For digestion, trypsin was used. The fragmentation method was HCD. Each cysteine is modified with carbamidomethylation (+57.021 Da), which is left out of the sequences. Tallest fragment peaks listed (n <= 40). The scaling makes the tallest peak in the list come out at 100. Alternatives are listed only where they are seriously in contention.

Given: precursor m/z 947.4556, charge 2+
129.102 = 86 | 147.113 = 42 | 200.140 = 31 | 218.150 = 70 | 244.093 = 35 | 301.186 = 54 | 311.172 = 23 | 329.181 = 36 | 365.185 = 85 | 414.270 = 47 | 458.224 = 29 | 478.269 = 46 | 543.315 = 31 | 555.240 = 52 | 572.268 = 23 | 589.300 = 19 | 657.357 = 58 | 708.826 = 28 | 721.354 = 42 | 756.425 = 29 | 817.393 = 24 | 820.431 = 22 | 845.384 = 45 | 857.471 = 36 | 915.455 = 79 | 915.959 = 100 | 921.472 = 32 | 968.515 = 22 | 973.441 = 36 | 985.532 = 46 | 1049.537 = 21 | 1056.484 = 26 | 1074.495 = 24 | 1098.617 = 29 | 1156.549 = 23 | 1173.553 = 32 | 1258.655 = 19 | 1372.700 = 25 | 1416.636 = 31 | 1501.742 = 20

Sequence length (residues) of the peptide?
Length: 16 residues.

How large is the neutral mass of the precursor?
It is 1892.897 Da, since (m/z − 1.00728) × 2 gives that value.

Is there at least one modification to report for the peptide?
Yes, the peptide has oxidation on M14.

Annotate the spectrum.
147.11,y1 +K
218.15,y2 +A
365.19,y3 +M(+15.99)
478.27,y4 +L
721.35,y6 +NE
820.43,y7 +V
921.47,y8 +T
1049.54,y9 +Q
200.14,b2 +KA
329.18,b3 +E
458.22,b4 +E
572.27,b5 +N
845.38,b7 +CL
973.44,b8 +Q
1074.50,b9 +T
1173.55,b10 +V
1416.64,b12 +NE
708.83,b12 2+
129.10,y1-H2O
414.27,y4-CH4SO
543.32,y5-CH4SO
589.30,y5-H2O
657.36,y6-CH4SO
756.43,y7-CH4SO
857.47,y8-CH4SO
985.53,y9-CH4SO
1098.62,y10-CH4SO
1258.66,y11-CH4SO
1501.74,y13-CH4SO
311.17,b3-H2O
555.24,b5-NH3
1056.48,b9-H2O
301.19,a3
817.39,a7
915.46,precursor-CH4SO 2+
244.09,EN internal
915.96,precursor-CH4SO 2+ 13C

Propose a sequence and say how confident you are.
KAEENCLQTVNELM(+15.99)AK [very strong]

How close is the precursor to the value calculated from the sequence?
By calculation the m/z is 947.4559, which means an error of -0.3 ppm.

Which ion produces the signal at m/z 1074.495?
It is b9 at m/z 1074.495: the first 9 residues (KAEENCLQT), charge 1+.